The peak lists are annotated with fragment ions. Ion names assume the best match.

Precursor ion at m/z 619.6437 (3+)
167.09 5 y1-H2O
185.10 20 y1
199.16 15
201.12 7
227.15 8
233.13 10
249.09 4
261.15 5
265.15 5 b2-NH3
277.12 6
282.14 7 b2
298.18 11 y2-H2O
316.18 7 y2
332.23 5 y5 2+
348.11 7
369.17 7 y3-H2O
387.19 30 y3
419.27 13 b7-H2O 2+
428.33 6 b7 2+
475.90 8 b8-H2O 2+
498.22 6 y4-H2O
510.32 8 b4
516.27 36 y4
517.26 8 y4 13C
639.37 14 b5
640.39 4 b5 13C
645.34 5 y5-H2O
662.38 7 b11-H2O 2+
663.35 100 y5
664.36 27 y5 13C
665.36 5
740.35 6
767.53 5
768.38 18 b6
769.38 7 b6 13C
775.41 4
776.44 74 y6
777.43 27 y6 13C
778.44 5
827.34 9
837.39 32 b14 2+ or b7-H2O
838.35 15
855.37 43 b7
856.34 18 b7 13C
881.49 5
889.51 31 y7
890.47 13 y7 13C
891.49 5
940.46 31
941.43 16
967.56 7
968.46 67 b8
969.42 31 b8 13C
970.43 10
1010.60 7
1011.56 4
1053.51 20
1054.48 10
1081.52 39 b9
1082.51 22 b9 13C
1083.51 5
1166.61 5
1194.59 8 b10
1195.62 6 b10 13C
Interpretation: DR[Label:13C(6)15N(4)]PMEESLLLFEAMR[Label:13C(6)15N(4)]
How sure: confident, 99%
Bond coverage: 12 of 14; Protein: Glutamine--tRNA ligase (QARS1, P47897); Species: Homo sapiens; Measured neutral mass: 1855.909 Da

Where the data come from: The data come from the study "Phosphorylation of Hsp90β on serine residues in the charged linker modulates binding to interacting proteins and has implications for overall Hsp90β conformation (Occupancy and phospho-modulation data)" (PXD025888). The analysed material came from Homo sapiens. The mass spectrometer used for acquisition was Orbitrap Fusion. Fragment tolerance: 0.5 m/z.